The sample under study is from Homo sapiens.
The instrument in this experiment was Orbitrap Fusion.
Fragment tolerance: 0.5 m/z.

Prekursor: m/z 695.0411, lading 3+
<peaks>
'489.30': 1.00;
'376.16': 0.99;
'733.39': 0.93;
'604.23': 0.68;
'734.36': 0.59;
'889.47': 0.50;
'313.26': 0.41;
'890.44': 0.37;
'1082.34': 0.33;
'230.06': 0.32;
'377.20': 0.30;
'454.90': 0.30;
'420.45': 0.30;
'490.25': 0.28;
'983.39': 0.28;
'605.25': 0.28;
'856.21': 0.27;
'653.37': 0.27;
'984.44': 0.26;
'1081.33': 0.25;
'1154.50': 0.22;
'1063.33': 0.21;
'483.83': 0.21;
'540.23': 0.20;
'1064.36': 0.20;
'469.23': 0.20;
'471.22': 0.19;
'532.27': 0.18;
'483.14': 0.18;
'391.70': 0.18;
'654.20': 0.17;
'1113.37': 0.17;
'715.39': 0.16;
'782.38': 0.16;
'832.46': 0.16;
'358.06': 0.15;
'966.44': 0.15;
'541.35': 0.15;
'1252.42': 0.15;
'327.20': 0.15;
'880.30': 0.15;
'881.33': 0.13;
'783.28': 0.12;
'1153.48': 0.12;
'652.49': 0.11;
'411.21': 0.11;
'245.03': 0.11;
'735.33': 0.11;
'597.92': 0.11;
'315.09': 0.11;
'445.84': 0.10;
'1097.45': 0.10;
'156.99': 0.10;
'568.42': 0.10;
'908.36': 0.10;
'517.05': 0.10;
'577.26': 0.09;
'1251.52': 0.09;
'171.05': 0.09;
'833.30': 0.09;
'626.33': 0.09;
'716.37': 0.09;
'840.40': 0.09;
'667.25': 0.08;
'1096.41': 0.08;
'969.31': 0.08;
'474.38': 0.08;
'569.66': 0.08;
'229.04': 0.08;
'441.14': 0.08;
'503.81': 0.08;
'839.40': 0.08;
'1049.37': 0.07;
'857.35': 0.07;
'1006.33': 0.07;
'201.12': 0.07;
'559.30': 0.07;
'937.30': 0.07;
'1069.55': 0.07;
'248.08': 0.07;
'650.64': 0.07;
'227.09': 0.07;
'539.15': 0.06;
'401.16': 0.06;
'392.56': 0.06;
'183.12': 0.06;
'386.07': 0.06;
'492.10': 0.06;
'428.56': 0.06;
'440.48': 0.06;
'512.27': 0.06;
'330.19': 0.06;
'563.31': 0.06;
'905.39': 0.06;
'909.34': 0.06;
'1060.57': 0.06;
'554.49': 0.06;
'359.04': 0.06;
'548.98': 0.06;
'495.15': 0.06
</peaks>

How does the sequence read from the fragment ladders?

The precursor has m/z 695.0411 and charge 3+, which gives a neutral mass of 2082.101 Da.

Starting from water plus a proton (19.018), the y series reads from the C-terminus:
y1 376.16: +357.14 = K(+229.16)
y2 489.30: +113.14 = L/I
y3 604.23: +114.93 = D
y4 733.39: +129.16 = E
y5 832.46: +99.07 = V
y6 889.47: +57.01 = G
The last y ion falls 1193.64 short of MH+, which corresponds to a gap that this step does not resolve

The b-ion series, read from the N-terminus, with a start of 1.007 (one proton):
b1 358.06: +357.05 = Q with the terminal +229.16
b2 471.22: +113.16 = L/I
b? 880.30: +409.08 = a gap that this step does not resolve
b? 937.30: +57.00 = G
b? 1251.52: +314.22 = a gap, perhaps Q + W

From b 937.30, y 889.47 and the neutral mass: 257.35 = a gap, perhaps A + W, or C(+57.02) + P, or E + Q, or R + T

Putting the steps together: (tmt)-QL<gap 409.08>G<gap 257.35>GVEDLK(tmt). This is not a full sequence. Read L as L or I.

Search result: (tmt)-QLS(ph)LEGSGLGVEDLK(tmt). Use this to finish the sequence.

- S(ph)LE: calculated 409.125, observed 409.08
- SGL: calculated 257.138, observed 257.35
Its calculated mass is 2082.102 Da, and the precursor gives 2082.101.

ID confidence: confident, 99%
Peak labels: 489.30 y2+ | 376.16 y1+ | 733.39 y4+ | 604.23 y3+ | 889.47 y6+ | 377.20 y1+ isotope | 490.25 y2+ isotope | 605.25 y3+ isotope | 653.37 b4-H3PO4+ | 540.23 b3-H3PO4+ | 471.22 b2+ | 715.39 y4-H2O+ | 782.38 b5-H3PO4+ | 832.46 y5+ | 358.06 b1+ | 880.30 b5+ | 597.92 b9++ | 577.26 b10-H3PO4++ | 1251.52 b10+ | 833.30 y5+ isotope | 626.33 b10++ | 503.81 b7-H2O++ | 839.40 b6-H3PO4+ | 1006.33 b7-H2O+ | 937.30 b6+ | 330.19 a1+ | 548.98 b9-H3PO4++